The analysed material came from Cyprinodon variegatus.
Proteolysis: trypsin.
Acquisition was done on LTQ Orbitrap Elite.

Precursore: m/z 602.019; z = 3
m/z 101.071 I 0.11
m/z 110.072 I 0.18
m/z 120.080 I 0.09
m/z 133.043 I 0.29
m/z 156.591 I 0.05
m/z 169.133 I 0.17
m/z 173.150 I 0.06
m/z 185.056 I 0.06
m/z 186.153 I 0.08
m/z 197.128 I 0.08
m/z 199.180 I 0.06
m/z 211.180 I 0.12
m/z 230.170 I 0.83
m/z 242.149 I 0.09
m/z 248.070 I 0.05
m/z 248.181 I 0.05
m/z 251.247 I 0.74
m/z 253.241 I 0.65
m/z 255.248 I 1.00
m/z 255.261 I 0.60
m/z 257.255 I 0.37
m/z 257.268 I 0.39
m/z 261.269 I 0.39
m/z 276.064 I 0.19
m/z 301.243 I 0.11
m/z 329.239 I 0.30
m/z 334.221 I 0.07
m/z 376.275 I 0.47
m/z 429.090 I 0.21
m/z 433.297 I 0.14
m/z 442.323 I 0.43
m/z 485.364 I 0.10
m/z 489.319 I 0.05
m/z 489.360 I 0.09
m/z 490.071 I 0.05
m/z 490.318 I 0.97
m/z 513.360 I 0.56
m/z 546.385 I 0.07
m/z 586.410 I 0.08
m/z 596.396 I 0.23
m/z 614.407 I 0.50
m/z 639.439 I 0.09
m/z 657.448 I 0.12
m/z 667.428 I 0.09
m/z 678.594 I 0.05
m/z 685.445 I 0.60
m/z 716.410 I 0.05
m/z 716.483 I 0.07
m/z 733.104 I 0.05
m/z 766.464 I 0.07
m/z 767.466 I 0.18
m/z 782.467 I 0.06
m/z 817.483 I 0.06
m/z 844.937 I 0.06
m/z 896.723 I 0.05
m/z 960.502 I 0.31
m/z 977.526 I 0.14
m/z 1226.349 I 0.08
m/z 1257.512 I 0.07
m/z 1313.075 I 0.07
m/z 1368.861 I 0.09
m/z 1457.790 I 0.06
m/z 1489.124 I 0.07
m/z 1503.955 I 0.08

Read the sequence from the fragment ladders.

A precursor at m/z 602.019 with charge 3+ means a neutral mass of 1803.035 Da.

For the y series, read from the C-terminus and start from water plus a proton (19.018):
y1 376.275: +357.257 = K(+229.16)
y2 433.297: +57.022 = G
y3 490.318: +57.021 = G
y5 716.483: +226.165 = a mass that would fit L/I + L/I
Interval from the last y ion to the full peptide (MH+): 1087.56 = a gap that this step does not resolve

Take a proton (1.007) as the start and read the b series from the N-terminus:
b1 329.239: +328.232 = V with the terminal +229.16
b2 442.323: +113.084 = L/I
b3 513.360: +71.037 = A
b4 614.407: +101.047 = T
b5 685.445: +71.038 = A
b7 960.502: +275.057 = a gap, perhaps C(+57.02) + D

Across the two ladders, b 960.502 to the complement of y 716.483: 128.06 = Q

From these steps alone: (tmt)-VLATA{275.057}Q{226.165}GGK(tmt). I and L are not distinguished.

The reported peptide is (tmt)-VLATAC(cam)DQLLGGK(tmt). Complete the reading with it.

275.057 = C(cam)D (calculated 275.058)
226.165 = LL (calculated 226.168)
The whole peptide comes to 1803.033 Da, against 1803.035 measured.

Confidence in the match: 0.99
Fragment matches: Q immonium = 101.071 | C(cam) immonium = 133.043 | tag ion = 230.170 | a1 = 301.243 | b1 = 329.239 | y1 = 376.275 | y2 = 433.297 | b2 = 442.323 | a3 = 485.364 | y3 = 490.318 | b3 = 513.360 | a4 = 586.410 | b4-H2O = 596.396 | b4 = 614.407 | a5 = 657.448 | b5-H2O = 667.428 | b5 = 685.445 | y5 = 716.483 | b7 = 960.502 | y12-H2O = 1457.790